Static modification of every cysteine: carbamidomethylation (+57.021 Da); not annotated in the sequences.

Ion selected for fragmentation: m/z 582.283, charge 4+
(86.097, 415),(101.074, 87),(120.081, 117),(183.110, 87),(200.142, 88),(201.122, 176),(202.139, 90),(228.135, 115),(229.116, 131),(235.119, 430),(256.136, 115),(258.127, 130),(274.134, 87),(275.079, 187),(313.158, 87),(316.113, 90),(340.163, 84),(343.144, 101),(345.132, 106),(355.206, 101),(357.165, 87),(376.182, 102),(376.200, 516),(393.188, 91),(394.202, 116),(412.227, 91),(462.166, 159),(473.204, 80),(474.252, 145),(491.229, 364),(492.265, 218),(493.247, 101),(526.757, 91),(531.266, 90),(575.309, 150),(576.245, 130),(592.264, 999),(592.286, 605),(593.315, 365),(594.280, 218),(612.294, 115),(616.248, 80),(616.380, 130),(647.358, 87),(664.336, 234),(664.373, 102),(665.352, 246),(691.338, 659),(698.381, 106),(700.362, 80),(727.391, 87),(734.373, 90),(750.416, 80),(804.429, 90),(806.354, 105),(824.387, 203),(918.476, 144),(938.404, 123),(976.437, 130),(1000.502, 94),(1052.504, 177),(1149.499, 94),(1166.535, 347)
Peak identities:
y3	376.200
y4	491.229
y5	592.264
y6	691.338
y7	804.429
y8	918.476
b2	235.119
b4	393.188
b5	492.265
b6	593.315
b7	664.336
b8	824.387
b9	938.404
b11	1166.535
y4-H2O	473.204
y7-NH3++	394.202
b5-H2O	474.252
b6-H2O	575.309
b8-H2O	806.354
b11-NH3	1149.499
NL-CO internal	200.142
NL internal	228.135
imm. L/I	86.097
Interpretation: HPSAVTACNLDLENLVTDSNR
Estimated confidence: firm, 99%
Alternatives: none found
Elemental formula: C95H156N30O36S
Calculated monoisotopic mass: 2325.1019 Da
Share of listed intensity explained: 55%
Organism: Homo sapiens
Order taken from the database: H1-P2, S3-A4, L10-D11, L12-E13, S19-R21

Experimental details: The origin of the sample is Homo sapiens. Digestion enzyme: trypsin. The instrument in this experiment was TripleTOF 5600.